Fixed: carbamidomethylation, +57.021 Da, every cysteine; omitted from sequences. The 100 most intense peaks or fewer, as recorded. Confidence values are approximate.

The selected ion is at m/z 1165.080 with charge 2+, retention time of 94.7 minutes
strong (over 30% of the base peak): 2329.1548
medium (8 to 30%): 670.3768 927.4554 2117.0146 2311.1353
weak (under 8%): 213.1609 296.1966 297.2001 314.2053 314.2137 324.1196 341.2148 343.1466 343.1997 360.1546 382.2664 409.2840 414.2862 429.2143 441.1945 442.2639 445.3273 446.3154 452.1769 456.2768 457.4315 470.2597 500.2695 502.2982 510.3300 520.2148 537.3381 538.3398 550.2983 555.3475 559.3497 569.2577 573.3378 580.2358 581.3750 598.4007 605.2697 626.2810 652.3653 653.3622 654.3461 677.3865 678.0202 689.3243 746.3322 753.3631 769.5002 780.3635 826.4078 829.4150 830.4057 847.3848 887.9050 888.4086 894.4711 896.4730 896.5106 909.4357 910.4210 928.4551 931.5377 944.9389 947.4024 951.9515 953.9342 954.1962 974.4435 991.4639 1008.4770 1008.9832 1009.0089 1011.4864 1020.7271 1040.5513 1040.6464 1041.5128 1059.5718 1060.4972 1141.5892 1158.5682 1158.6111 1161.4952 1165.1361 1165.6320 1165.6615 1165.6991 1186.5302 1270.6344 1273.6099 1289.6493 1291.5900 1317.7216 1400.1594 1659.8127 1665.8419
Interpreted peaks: 550.2983 y4; 826.4078 y6; 927.4554 y7; 1040.5513 y8; 1141.5892 y9; 1270.6344 y10; 1659.8127 y13; 830.4057 y13^2+; 887.9050 y14^2+; 951.9515 y15^2+; 1008.4770 y16^2+; 2117.0146 y17; 213.1609 b2; 314.2053 b3; 555.3475 b5; 670.3768 b6; 896.4730 b8; 1289.6493 b11; 909.4357 y7-H2O; 910.4210 y7-NH3; 296.1966 b3-H2O; 409.2840 b4-H2O; 537.3381 b5-H2O; 652.3653 b6-H2O; 653.3622 b6-NH3; 1041.5128 b9-H2O; 2329.1548 precursor; 343.1997 int(TIQ); 538.3398 b5-H2O M+1; 888.4086 y14^2+ M+1; 928.4551 y7 M+1; 1008.9832 y16^2+ M+1
Sequence: VLTIQDPEYETLTFEEVFR (prob. 99%)
Modifications: none
Elemental formula: C107H161N23O35
Share of listed intensity explained: 70%
Bonds covered: 12 of 18
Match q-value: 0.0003
Source protein: Guanine deaminase (gda, A0A8C9ZF53)

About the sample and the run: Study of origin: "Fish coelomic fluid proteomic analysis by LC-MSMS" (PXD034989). The digesting enzyme was trypsin. The instrument used was timsTOF Pro.